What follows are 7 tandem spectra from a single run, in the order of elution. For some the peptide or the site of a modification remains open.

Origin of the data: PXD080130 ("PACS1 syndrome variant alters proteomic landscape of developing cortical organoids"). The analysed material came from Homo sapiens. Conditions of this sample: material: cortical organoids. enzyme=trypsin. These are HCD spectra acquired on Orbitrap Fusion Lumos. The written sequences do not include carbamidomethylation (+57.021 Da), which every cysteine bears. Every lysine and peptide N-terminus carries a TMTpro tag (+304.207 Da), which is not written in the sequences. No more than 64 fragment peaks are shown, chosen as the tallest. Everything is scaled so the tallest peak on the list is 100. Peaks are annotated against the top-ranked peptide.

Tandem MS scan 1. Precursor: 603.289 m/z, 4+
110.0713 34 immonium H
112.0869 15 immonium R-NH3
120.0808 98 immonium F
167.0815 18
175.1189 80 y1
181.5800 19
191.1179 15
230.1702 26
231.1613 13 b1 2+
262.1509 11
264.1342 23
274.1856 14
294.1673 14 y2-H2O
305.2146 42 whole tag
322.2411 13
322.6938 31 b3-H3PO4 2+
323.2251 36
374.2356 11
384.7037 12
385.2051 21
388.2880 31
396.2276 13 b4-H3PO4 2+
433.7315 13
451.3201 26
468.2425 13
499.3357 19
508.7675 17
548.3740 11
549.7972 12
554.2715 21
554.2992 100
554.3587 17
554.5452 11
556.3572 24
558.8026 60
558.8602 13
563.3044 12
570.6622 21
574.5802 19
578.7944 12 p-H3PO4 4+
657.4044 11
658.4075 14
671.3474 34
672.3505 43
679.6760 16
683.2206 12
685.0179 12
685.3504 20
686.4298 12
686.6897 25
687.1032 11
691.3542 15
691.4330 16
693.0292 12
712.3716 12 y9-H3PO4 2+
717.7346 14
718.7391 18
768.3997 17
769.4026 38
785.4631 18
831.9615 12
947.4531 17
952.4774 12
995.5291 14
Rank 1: RNS[Phospho]FS[Phospho]ENEKHTHR, 60%; else RNS[Phospho]FSENEKHT[Phospho]HR, 30%
The site of the modification is ambiguous.

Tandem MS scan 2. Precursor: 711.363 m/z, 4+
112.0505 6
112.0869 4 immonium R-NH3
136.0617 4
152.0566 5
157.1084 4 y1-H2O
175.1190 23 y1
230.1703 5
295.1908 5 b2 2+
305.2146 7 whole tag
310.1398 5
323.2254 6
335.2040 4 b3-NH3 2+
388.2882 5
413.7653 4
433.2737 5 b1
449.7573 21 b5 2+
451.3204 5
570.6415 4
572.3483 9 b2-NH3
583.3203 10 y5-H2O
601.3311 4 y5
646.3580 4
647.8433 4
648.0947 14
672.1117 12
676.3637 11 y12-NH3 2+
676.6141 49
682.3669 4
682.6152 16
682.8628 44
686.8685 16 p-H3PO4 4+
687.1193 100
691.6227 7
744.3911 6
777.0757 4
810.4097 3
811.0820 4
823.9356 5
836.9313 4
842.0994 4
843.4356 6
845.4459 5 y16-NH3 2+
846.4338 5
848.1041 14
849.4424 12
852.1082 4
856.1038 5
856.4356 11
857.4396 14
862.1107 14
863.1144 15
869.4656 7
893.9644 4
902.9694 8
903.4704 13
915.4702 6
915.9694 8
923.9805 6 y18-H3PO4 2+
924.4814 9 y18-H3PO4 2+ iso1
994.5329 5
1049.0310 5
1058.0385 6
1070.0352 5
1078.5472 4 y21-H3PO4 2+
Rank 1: QRPPDAS[Phospho]PSPGSARPAREPSLER, 25%; else QRPPDASPS[Phospho]PGSARPAREPSLER, 20%; else QRPPDASPSPGS[Phospho]ARPAREPSLER, 10%
The site of the modification is ambiguous.

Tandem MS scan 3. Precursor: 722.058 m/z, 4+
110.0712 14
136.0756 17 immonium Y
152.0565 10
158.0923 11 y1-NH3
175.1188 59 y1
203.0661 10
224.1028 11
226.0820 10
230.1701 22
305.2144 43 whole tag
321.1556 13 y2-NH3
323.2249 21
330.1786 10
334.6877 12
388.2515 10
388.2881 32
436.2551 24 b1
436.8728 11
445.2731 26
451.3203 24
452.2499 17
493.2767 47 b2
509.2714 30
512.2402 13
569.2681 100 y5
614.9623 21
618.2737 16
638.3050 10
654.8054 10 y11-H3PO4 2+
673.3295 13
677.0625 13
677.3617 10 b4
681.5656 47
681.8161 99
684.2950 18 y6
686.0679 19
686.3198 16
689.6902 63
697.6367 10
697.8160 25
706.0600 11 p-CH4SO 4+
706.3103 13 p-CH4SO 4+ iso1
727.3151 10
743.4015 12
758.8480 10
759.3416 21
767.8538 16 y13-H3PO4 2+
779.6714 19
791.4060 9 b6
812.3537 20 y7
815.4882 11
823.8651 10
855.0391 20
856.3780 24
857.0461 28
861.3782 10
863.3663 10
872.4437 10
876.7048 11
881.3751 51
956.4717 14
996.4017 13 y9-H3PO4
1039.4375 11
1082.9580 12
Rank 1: MGPSGGEGM[Oxidation]EPERRDS[Phospho]QDGSSYR, 99%

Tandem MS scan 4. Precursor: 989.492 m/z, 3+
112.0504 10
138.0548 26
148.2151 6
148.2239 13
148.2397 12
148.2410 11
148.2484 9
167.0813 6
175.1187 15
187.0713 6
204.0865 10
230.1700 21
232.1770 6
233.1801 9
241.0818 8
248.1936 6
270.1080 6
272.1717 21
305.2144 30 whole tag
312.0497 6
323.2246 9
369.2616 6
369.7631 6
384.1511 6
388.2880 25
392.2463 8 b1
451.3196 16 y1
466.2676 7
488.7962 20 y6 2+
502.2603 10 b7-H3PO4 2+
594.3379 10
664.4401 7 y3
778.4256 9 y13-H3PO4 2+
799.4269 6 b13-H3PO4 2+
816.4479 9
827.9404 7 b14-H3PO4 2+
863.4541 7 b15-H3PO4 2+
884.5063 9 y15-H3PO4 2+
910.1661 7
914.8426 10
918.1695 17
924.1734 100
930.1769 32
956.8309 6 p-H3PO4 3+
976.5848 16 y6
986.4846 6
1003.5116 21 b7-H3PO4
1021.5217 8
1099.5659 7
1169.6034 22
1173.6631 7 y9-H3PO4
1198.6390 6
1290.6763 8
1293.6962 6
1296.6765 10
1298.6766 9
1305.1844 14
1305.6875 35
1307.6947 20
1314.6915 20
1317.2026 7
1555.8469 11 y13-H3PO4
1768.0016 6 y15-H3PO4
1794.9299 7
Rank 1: SAAS[Phospho]REDLVGPEVGAS[Phospho]PQSGRK, 80%; else S[Phospho]AASREDLVGPEVGAS[Phospho]PQSGRK, 5%
The site of the modification is ambiguous.

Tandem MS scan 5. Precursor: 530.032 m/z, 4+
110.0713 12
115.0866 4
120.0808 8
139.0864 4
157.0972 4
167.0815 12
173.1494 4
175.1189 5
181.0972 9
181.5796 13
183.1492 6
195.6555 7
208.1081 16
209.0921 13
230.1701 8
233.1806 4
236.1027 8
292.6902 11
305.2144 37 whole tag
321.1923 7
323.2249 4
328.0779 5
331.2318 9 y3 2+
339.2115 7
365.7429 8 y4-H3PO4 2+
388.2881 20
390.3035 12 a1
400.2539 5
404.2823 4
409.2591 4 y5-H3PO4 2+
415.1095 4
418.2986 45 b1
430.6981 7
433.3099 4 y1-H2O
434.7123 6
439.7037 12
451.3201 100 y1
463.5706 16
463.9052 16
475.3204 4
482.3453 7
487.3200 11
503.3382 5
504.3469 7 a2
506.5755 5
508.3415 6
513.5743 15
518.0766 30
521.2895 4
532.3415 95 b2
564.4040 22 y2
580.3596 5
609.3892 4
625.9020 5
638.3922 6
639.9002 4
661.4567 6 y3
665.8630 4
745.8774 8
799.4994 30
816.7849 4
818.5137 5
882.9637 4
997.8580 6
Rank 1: INPPSSGGTSSS[Phospho]PIK, 90%

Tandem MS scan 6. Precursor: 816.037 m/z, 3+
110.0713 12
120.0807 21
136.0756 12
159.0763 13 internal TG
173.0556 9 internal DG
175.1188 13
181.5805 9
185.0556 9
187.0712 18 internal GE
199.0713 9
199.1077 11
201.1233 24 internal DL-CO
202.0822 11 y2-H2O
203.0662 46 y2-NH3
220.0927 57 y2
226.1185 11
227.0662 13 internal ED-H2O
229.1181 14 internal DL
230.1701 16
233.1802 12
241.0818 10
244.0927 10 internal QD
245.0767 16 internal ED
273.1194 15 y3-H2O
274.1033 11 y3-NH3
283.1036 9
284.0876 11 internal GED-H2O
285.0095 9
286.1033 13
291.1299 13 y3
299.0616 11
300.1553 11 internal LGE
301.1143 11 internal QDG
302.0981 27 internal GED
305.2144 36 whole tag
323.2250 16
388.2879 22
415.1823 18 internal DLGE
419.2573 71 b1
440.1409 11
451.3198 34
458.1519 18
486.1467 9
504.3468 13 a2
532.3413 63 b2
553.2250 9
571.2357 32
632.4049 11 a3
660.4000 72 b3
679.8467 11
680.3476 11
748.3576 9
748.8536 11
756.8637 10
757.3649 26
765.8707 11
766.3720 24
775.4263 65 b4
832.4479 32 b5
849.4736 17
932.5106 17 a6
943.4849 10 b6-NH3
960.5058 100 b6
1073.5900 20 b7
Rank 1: NLQDGQIS[Phospho]DTGDLGEDIASN, 60%; else NLQDGQISDT[Phospho]GDLGEDIASN, 30%
The site of the modification is ambiguous.

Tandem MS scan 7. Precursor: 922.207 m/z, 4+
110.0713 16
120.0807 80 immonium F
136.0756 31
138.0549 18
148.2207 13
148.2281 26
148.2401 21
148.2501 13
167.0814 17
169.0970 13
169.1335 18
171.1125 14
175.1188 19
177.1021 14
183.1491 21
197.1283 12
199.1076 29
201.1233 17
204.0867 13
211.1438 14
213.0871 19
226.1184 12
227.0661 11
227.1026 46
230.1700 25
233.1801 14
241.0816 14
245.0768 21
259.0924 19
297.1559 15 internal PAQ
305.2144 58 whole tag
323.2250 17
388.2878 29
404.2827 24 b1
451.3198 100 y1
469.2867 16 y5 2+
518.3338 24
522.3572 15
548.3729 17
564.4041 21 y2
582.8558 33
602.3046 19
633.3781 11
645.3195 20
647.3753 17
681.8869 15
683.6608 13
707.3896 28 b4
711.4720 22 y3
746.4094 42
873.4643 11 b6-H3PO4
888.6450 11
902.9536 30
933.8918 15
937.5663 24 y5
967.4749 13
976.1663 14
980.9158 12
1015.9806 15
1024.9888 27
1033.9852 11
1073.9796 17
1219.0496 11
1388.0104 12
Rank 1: VSESPS[Phospho]PVTTNT[Phospho]PAQFASVSPTVPEFLK, 30%; else VSESPS[Phospho]PVTTNTPAQFASVS[Phospho]PTVPEFLK, 20%; else VSESPS[Phospho]PVT[Phospho]TNTPAQFASVSPTVPEFLK, 10%; else VSESPS[Phospho]PVTT[Phospho]NTPAQFASVSPTVPEFLK, 10%
The site of the modification is ambiguous.